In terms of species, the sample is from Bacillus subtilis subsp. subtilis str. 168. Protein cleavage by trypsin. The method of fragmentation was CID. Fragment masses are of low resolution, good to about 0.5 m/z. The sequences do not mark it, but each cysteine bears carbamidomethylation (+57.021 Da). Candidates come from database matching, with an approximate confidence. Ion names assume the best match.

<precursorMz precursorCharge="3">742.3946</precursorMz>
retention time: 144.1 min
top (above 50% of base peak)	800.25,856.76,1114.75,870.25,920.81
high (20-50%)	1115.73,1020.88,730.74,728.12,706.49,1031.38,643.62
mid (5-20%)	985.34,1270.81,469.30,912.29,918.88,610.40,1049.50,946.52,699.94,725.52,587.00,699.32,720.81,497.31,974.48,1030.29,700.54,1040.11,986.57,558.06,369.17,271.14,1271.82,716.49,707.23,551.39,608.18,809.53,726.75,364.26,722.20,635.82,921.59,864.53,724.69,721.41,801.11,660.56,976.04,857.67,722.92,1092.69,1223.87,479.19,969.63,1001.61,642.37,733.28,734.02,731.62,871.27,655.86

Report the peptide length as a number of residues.
20 residues.

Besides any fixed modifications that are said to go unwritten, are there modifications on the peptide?
Modifications to report: none.

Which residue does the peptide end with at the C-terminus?
Lysine, i.e. K.

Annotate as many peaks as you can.
y4: 469.30
y9^2: 551.39
y10^2: 587.00
y11^2: 643.62
y14^2: 800.25
y15^2: 856.76
y16^2: 920.81
y17^2: 985.34
y18^2: 1020.88
y19^2: 1049.50
b4-NH3: 369.17
b16-H2O^2: 870.25
y12^2 or y19^3: 699.94
b19^2 or y19-H2O^2: 1040.11

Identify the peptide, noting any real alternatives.
  QGAEQIEAILASFRQNPPQK [0.99]

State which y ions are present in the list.
y4, y9, y10, y11, y14, y15, y16, y17, y18 and y19.

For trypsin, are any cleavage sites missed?
The missed-cleavage count is 1, with no cut after R14.

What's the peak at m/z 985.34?
m/z 985.34 is identified as y17^2, representing the last 17 residues (EQIEAILASFRQNPPQK), charge 2+.